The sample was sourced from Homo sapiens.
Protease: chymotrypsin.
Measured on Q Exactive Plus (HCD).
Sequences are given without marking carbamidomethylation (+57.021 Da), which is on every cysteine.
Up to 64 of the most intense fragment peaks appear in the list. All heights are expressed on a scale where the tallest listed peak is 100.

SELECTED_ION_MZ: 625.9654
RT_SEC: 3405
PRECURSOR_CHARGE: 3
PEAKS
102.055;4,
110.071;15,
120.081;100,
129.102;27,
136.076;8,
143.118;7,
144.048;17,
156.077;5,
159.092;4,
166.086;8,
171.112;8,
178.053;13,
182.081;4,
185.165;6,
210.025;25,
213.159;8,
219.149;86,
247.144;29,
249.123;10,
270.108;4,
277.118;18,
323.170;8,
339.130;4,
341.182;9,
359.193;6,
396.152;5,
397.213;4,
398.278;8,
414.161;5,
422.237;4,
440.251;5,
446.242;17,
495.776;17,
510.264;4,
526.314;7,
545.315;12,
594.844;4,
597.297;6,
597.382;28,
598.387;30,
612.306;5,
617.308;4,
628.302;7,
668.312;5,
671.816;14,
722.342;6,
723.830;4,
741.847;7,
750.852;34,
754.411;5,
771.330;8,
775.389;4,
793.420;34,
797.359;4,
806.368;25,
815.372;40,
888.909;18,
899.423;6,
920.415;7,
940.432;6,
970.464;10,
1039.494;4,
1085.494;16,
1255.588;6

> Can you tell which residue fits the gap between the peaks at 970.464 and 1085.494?
The residue mass of aspartate (D) is 115.027, which matches the gap of 115.030.

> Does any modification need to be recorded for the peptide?
No.

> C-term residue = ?
Phenylalanine, written F.

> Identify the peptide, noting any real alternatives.
VFEGTSGIDAKKTSCEF
Probability correct: 99%

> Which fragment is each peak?
imm(E) = 102.06, imm(F) = 120.08, internal GI-CO = 143.12, y(1) = 166.09, internal GI = 171.11, a(2) = 219.15, b(2) = 247.14, y(2)-H2O = 277.12, internal TSGI = 359.19, y(11)^2 = 628.30, y(12)^2 = 671.82, y(13)^2 = 722.34, y(14)-H2O^2 = 741.85, y(14)^2 = 750.85, y(6) = 771.33, y(15)-H2O^2 = 806.37, y(15)^2 = 815.37, y(16)^2 = 888.91, y(7) = 899.42, y(8) = 970.46, y(9) = 1085.49, y(11) = 1255.59

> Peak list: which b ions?
b2.

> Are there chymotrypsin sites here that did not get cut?
Cleavage was missed after F2, for a total of 1.

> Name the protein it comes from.
V-type proton ATPase subunit B, brain isoform (ATP6V1B2, P21281), residues 98 to 114.

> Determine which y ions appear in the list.
y1, y6, y7, y8, y9, y11, y12, y13, y14, y15 and y16.